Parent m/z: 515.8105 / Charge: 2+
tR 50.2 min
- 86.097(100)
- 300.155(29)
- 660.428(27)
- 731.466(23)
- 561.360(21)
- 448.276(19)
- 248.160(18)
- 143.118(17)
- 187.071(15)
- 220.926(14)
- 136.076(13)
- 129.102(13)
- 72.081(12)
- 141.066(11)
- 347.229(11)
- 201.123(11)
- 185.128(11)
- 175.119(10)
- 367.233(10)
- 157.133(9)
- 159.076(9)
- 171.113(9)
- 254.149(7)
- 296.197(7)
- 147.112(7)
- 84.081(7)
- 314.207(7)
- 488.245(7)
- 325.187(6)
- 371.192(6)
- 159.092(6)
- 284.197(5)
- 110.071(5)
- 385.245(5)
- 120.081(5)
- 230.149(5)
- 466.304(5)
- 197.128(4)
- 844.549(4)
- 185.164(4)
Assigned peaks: 147.112 [y1+] | 248.160 [y2+] | 347.229 [y3+] | 448.276 [y4+] | 561.360 [y5+] | 660.428 [y6+] | 731.466 [y7+] | 844.549 [y8+] | 187.071 [b2+] | 300.155 [b3+] | 371.192 [b4+] | 129.102 [y1-H2O+] | 230.149 [y2-H2O+] | 159.076 [a2+] | 143.118 [int AV-CO] | 157.133 [int LA-CO] | 171.113 [int AV] | 185.128 [int LA] | 201.123 [int TV] | 284.197 [int LAV] | 296.197 [int VIT-H2O] | 314.207 [int VIT] | 385.245 [int AVIT] | 72.081 [imm V] | 84.081 [imm K-NH3] | 86.097 [imm L/I]
Putative peptide: ADLAVITVTK (confident)
Modified residues: none; Calculated monoisotopic mass: 1029.6070 Da; Precursor error: -0.5 ppm; Cleavages seen: 8 of 9; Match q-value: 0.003; Observed mass: 1029.606 Da; Order taken from the database: A1-D2

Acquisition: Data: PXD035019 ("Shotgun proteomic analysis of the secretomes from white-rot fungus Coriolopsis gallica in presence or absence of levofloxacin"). Organism(s): Coriolopsis gallica. Conditions of this sample: strain: CLBE55 (BRFM 3473); material: culture supernatant (secretome); medium: M7 medium with 300 µM CuSO4. Cleaved with trypsin. MS used: Q Exactive HF.